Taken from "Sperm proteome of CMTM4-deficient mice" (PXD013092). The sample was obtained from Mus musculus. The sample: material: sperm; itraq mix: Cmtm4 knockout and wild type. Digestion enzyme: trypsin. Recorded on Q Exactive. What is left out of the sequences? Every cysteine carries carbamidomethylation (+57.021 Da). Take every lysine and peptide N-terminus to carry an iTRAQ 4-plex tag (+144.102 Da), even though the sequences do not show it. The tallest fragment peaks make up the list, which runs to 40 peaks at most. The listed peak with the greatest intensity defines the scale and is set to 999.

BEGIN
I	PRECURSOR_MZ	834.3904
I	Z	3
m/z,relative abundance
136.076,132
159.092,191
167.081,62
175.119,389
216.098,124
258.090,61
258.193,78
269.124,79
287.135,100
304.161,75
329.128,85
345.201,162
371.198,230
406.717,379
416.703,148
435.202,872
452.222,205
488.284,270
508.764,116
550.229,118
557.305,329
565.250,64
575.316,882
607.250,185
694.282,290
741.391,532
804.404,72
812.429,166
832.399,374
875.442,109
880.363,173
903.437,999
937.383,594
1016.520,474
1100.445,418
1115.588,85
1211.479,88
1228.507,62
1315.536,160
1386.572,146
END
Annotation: 175.119 (y1); 304.161 (y2); 435.202 (y3); 550.229 (y4); 607.250 (y5); 694.282 (y6); 880.363 (y7); 937.383 (y8); 1100.445 (y9); 1228.507 (y10); 1315.536 (y11); 1386.572 (y12); 258.193 (b1); 488.284 (b3); 575.316 (b4); 832.399 (b6); 903.437 (b7); 1016.520 (b8); 1115.588 (b9); 287.135 (y2-NH3); 1211.479 (y10-NH3); 557.305 (b4-H2O); 804.404 (a6); 875.442 (a7); 216.098 (int. SQ); 258.090 (int. PC); 329.128 (int. PCA); 136.076 (imm Y); 159.092 (imm W)
Best hit: LTESPCALVASQYGWSGN[+0.9840]MER
Confidence in the match: very high
Elemental formula: C104[13C]3H165N28[15N]O36S2 | Theoretical neutral mass: 2500.1484 Da | Precursor mass error: +0.4 ppm | Cleavages seen: 18 of 20 | Protein's organism: Mus musculus